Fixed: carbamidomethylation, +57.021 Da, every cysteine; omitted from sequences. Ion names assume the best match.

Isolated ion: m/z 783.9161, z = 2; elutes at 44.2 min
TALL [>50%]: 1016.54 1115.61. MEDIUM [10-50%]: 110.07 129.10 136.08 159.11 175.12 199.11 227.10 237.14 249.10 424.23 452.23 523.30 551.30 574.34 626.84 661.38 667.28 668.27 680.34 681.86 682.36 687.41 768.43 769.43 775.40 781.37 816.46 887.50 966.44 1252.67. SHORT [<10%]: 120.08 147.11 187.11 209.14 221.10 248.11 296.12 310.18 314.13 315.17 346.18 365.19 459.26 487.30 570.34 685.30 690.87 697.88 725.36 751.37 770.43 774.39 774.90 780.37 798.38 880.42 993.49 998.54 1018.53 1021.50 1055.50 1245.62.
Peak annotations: 175.12 = y1 +R | 487.30 = y4 +AQI | 574.34 = y5 +S | 687.41 = y6 +L | 816.46 = y7 +E | 887.50 = y8 +A | 1016.54 = y9 +E | 1115.61 = y10 +V | 1252.67 = y11 +H | 626.84 = y11++ | 690.87 = y12++ +Q | 187.11 = b2 +SV | 315.17 = b3 +Q | 452.23 = b4 +H | 551.30 = b5 +V | 680.34 = b6 +E | 751.37 = b7 +A | 880.42 = b8 +E | 993.49 = b9 +L | 998.54 = y9-H2O | 681.86 = y12-H2O++ | 682.36 = y12-NH3++ | 159.11 = a2 | 523.30 = a5 | 775.40 = precursor-NH3++ | 209.14 = internal HV-CO | 237.14 = internal HV | 365.19 = internal VQH | 110.07 = imm(H)
Call: SVQHVEAELSAQIR (prob. 99%)
Modified residues: none
Intensity explained: 65%
From protein: Mediator of RNA polymerase II transcription subunit 11 (MED11, Q9P086)
Organism: Homo sapiens

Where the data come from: The analysed material came from Homo sapiens. Precursors were fragmented using HCD.